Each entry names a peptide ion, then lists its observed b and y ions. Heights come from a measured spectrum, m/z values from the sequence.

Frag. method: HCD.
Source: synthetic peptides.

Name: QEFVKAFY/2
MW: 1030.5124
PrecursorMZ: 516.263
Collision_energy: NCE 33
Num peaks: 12
182.081 999 y1
258.108 200 b2
329.150 599 y2
387.713 60 y6++
400.187 50 y3
405.177 100 b3
425.727 110 b7++
504.245 60 b4
528.282 989 y4
627.350 340 y5
774.419 290 y6
850.446 60 b7

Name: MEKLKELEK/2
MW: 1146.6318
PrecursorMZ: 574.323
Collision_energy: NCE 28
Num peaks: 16
147.113 679 y1
261.090 410 b2
276.155 170 y2
389.185 210 b3
389.239 160 y3
444.282 999 y7++
501.270 90 b8++
502.269 300 b4
508.803 280 y8++
518.282 250 y4
646.377 500 y5
759.461 859 y6
872.491 260 b7
887.556 929 y7
1001.534 569 b8
1016.599 340 y8

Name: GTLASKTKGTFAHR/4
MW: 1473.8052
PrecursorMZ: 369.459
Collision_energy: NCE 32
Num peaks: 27
156.593 140 y2++
159.076 509 b2
175.119 929 y1
192.111 100 y3++
265.645 190 y4++
306.503 20 y8+++
312.178 659 y2
316.169 50 y5++
343.198 50 b4
344.680 140 y6++
349.202 100 y9+++
378.212 669 y10+++
383.215 899 y3
401.891 999 y11+++
408.727 210 y7++
430.230 20 b5
434.238 90 b13+++
439.586 250 y12+++
459.251 529 y8++
523.299 480 y9++
530.283 539 y4
566.815 949 y10++
602.333 679 y11++
631.331 180 y5
688.353 949 y6
816.448 330 y7
917.495 340 y8